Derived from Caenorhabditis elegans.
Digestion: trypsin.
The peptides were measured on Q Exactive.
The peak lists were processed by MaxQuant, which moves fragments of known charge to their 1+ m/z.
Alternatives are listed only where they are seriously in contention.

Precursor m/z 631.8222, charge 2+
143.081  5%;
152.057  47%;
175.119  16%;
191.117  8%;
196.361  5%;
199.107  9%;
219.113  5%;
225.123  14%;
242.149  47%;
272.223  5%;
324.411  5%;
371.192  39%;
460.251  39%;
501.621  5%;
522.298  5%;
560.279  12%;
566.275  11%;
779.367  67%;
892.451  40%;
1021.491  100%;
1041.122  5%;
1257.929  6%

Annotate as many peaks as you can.
1021.491: y_9, 779.367: y_7, 242.149: b_2, 892.451: y_8, 371.192: b_3, 460.251: y_4, 175.119: y_1, 225.123: b_2-NH3, 566.275: y_10-H2O^2+

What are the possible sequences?
IQEIGFDGVER (0.99)

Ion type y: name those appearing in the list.
y1, y4, y7, y8 and y9.

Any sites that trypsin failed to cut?
Zero missed sites.

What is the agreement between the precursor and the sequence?
The m/z should be 631.8224 in theory, so the error is -0.3 ppm.

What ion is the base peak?
The peak at m/z 1021.491 is y_9: the last 9 residues (EIGFDGVER), charge 1+.